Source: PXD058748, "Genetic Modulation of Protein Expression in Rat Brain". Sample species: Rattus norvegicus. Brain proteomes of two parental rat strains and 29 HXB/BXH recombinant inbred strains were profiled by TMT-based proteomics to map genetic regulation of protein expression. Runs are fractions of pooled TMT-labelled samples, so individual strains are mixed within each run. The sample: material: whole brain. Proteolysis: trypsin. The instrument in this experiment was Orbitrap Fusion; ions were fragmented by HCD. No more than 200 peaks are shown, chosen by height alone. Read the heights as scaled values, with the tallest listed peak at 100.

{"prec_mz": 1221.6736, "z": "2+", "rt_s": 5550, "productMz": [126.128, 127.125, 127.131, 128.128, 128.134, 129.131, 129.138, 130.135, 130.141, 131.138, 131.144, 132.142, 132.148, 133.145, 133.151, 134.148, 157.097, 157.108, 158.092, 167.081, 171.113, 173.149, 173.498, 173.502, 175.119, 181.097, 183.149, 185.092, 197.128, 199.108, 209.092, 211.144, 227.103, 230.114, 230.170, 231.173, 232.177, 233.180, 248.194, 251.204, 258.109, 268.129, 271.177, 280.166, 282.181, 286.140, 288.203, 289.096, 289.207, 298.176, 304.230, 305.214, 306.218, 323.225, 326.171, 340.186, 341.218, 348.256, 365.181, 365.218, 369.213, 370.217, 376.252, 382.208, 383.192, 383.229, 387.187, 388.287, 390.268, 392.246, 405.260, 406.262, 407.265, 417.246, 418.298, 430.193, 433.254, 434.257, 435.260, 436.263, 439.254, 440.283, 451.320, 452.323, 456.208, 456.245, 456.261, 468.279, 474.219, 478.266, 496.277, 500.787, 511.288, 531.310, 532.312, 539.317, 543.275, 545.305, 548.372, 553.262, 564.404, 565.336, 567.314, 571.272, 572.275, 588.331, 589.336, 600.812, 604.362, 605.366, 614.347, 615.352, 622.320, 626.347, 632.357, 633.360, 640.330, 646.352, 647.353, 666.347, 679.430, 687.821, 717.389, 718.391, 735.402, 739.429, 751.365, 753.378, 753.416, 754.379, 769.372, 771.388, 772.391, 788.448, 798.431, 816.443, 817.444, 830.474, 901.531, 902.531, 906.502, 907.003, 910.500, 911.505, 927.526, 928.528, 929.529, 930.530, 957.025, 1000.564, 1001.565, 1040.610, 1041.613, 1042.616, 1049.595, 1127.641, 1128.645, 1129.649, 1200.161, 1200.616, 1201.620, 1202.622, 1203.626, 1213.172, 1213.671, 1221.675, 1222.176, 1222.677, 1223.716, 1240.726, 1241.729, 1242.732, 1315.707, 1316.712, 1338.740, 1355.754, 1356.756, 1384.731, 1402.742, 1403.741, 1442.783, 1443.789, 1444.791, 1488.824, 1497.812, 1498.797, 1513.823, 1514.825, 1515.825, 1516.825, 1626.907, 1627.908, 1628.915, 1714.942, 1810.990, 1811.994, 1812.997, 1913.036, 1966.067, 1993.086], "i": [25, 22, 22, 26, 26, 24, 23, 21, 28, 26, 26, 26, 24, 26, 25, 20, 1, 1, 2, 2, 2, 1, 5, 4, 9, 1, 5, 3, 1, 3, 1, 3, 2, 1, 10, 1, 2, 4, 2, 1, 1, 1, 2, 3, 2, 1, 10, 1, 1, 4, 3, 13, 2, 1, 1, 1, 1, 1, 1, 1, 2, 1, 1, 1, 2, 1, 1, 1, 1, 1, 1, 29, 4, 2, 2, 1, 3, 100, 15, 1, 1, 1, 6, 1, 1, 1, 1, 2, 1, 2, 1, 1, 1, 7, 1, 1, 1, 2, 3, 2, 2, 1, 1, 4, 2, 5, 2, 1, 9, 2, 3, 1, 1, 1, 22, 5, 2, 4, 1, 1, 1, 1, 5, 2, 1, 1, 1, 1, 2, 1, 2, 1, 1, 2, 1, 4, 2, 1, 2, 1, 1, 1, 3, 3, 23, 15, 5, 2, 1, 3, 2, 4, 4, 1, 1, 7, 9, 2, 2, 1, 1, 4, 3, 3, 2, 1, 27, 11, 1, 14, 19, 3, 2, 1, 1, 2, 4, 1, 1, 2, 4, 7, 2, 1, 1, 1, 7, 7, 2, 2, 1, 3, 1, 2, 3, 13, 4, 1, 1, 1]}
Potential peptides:
  (tmtpro)-EPTPSIASDISLPIATQELR (near certain, 99%)
Modifications: a TMTpro tag on the N-terminus
Molecular formula: C101[13C]7H181N25[15N]2O36
Mass error: -0.5 ppm
Share of listed intensity explained: 82%
Cleavages seen: 18 of 19
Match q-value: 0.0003
Neutral mass: 2441.333 Da
Explained peaks: 126.13 reporter, 127.13 reporter, 127.13 reporter, 128.13 reporter, 128.13 reporter, 129.13 reporter, 129.14 reporter, 130.14 reporter, 130.14 reporter, 131.14 reporter, 131.14 reporter, 132.14 reporter, 132.15 reporter, 133.15 reporter, 133.15 reporter, 134.15 reporter, 157.10 internal-PS-CO, 157.11 y1-H2O, 158.09 y1-NH3, 167.08 internal-PS-H2O, 171.11 internal-PT-CO, 175.12 y1, 181.10 internal-PT-H2O, 183.15 internal-LP-CO, 185.09 internal-PS, 199.11 internal-PT, 211.14 internal-LP, 230.11 internal-TQ, 258.11 internal-QE, 268.13 internal-TPS-H2O, 271.18 y2-NH3, 280.17 internal-PSI-H2O, 282.18 internal-PIA, 286.14 internal-TPS, 288.20 y2, 289.21 y2 M+1, 298.18 internal-PSI, 305.21 intact tag, 306.22 intact tag M+1, 369.21 internal-PSIA, 370.22 internal-PSIA M+1, 383.19 internal-PTPS, 383.23 internal-PIAT, 387.19 internal-IASD, 406.26 a1, 407.27 a1 M+1, 417.25 y3, 430.19 internal-ATQE, 434.26 b1, 435.26 b1 M+1, 436.26 b1 M+2, 456.25 internal-PSIAS, 496.28 internal-PTPSI, 511.29 internal-PIATQ, 531.31 b2, 532.31 b2 M+1, 545.31 y4, 567.31 internal-PTPSIA, 571.27 internal-PSIASD, 572.28 internal-PSIASD M+1, 604.36 a3, 605.37 a3 M+1, 614.35 b3-H2O, 615.35 b3-H2O M+1, 632.36 b3, 633.36 b3 M+1, 640.33 internal-PIATQE, 646.35 y5, 647.35 y5 M+1, 717.39 y6, 718.39 y6 M+1, 788.45 a5, 798.43 b5-H2O, 816.44 b5, 817.44 b5 M+1, 830.47 y7, 910.50 y8-NH3, 911.51 y8-NH3 M+1, 927.53 y8, 928.53 y8 M+1, 929.53 y8 M+2, 930.53 y8 M+3, 1000.56 b7, 1001.57 b7 M+1, 1040.61 y9, 1041.61 y9 M+1, 1042.62 y9 M+2, 1127.64 y10, 1128.65 y10 M+1, 1129.65 y10 M+2, 1202.62 b9, 1203.63 b9 M+1, 1213.17 precursor-NH3 2+, 1213.67 precursor-NH3 2+ M+1, 1221.68 precursor 2+, 1240.73 y11, 1241.73 y11 M+1, 1242.73 y11 M+2, 1315.71 b10, 1316.71 b10 M+1, 1355.75 y12, 1384.73 b11-H2O, 1402.74 b11, 1442.78 y13, 1443.79 y13 M+1, 1444.79 y13 M+2, 1497.81 b12-H2O, 1513.82 y14, 1514.83 y14 M+1, 1515.83 y14 M+2, 1516.83 y14 M+3, 1626.91 y15, 1810.99 y17